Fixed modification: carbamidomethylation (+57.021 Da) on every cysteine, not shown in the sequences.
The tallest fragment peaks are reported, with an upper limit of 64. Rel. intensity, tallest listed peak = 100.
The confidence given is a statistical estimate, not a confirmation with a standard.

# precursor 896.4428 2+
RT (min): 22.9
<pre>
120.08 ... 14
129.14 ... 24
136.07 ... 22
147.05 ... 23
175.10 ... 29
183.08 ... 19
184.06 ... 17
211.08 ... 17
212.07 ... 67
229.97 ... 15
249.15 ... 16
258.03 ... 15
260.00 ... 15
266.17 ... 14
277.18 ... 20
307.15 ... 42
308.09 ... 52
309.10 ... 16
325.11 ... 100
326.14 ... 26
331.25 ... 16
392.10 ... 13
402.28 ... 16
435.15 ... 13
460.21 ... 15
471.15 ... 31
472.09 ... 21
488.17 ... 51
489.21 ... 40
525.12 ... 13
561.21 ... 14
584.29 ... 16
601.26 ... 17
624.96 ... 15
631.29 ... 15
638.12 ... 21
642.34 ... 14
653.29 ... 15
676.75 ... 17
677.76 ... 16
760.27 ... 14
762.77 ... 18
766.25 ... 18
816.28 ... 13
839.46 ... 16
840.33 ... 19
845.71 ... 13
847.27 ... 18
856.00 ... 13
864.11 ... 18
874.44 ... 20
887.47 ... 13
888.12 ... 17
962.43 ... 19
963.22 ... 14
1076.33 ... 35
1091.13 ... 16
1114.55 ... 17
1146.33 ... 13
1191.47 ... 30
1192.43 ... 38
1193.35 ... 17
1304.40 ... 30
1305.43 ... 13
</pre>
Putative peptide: NPLYIDNSDEAASAALK
Probability correct: 99%
Mods: none; Chemical formula: C77H122N20O29; Theoretical neutral mass: 1790.8687 Da; Mass error: +1.3 ppm; Share of listed intensity explained: 48%; Backbone bonds with an ion: 13 of 16; Neutral mass: 1790.871 Da; Residues the ladder does not order: S8-D9, A11-S13
Assigned peaks:
ion	m/z
immonium Y	136.07
y(1)	147.05
b(2)	212.07
y(2)	260.00
b(3)-H2O	307.15
b(3)-NH3	308.09
b(3)	325.11
y(3)	331.25
y(4)	402.28
a(4)	460.21
b(4)-NH3	471.15
b(4)	488.17
b(5)-NH3	584.29
b(5)	601.26
y(7)	631.29
y(8)	760.27
y(16)^2	839.46
prec-H2O^2	887.47
y(10)	962.43
y(11)	1076.33
y(12)	1191.47
y(13)	1304.40
y(13) 13C	1305.43

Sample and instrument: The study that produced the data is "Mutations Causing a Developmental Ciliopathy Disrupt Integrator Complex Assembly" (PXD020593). The study's record names Drosophila melanogaster and Homo sapiens. The proteins had been digested by trypsin. The measurements were made on Orbitrap Fusion. Expect fragment mass errors of up to 0.5 m/z.